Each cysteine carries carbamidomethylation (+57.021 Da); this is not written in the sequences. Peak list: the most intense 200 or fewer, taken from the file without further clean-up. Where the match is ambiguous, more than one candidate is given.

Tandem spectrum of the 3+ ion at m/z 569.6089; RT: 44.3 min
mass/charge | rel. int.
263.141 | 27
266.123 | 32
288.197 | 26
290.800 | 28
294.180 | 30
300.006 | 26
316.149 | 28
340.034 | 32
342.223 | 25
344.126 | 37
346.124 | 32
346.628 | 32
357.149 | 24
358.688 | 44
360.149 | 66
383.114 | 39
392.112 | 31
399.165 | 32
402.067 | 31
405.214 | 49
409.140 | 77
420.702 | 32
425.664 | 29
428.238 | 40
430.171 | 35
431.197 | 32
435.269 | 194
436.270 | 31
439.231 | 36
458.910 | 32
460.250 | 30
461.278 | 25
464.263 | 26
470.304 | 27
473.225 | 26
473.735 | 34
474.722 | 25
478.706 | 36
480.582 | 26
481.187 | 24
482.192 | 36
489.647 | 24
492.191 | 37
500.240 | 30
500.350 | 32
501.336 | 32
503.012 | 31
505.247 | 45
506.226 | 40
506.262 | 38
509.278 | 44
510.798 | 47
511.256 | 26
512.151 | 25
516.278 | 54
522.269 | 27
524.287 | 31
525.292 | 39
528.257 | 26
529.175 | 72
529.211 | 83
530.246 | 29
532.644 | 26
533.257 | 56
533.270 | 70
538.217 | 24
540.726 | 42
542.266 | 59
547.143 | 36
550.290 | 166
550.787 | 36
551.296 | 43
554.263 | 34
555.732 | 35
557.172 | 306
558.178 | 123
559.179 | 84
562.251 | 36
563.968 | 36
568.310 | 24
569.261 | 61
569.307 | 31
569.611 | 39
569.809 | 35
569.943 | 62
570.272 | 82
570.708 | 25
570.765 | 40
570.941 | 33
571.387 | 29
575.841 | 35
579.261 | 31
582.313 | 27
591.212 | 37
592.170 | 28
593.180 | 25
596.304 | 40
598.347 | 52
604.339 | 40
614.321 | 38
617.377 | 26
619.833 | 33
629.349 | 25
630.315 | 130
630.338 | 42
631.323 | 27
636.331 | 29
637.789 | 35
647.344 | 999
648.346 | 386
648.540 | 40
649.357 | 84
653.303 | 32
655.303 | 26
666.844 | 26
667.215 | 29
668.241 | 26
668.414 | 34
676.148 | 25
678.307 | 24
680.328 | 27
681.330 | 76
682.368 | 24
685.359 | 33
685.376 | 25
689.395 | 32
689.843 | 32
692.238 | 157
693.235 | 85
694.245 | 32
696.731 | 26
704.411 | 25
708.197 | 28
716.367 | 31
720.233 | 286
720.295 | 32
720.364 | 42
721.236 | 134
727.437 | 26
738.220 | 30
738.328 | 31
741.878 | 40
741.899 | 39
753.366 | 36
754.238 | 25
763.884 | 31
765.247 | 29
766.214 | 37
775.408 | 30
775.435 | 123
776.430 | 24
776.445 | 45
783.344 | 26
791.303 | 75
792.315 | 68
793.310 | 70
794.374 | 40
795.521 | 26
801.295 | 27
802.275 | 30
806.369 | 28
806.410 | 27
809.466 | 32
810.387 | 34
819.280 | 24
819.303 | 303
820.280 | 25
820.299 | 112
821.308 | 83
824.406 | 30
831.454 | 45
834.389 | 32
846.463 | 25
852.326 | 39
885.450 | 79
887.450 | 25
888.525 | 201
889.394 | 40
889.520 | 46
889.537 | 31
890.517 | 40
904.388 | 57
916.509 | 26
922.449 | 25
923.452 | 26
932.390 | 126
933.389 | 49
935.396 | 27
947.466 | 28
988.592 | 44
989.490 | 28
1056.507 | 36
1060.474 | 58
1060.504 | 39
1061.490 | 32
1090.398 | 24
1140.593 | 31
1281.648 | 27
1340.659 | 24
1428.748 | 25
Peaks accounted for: y2 = 288.197, y3 = 435.269, y4 = 550.290, y5 = 647.344, y6 = 775.435, y7 = 888.525, y9 2+ = 575.841, y10 2+ = 604.339, b6 = 557.172, b7 = 720.233, b8 = 819.303, b9 = 932.390, b10 = 1060.474, b11 2+ = 579.261, y4-NH3 = 533.270, y5-NH3 = 630.315, b8-H2O = 801.295, b8-NH3 = 802.275, a6 = 529.175, a7 = 692.238, a8 = 791.303, a9 = 904.388, prec 3+ = 569.611, PDF internal = 360.149, y3 isotope = 436.270, y4 isotope = 551.296, b6 isotope = 558.178, b6 2nd isotope = 559.179, prec 3+ isotope = 569.943, prec 3+ 2nd isotope = 570.272, y5-NH3 isotope = 631.323, y5 isotope = 648.346, a7 isotope = 693.235, a7 2nd isotope = 694.245, b7 isotope = 721.236, y6 isotope = 776.445, b9 isotope = 933.389
Best match: (pyro)-QNGGCGYVLKPDFLR - 99%
Modifications: cyclisation to pyroglutamate on the N-terminus | Calculated mass: 1705.8246 Da | Precursor error: -11.6 ppm | Share of listed intensity explained: 46% | Bond coverage: 9 of 14 | Residues whose order the peaks leave open: Q1-C5, L14-R15

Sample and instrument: Proteins were subjected to digestion with trypsin. Acquisition was done on timsTOF Pro.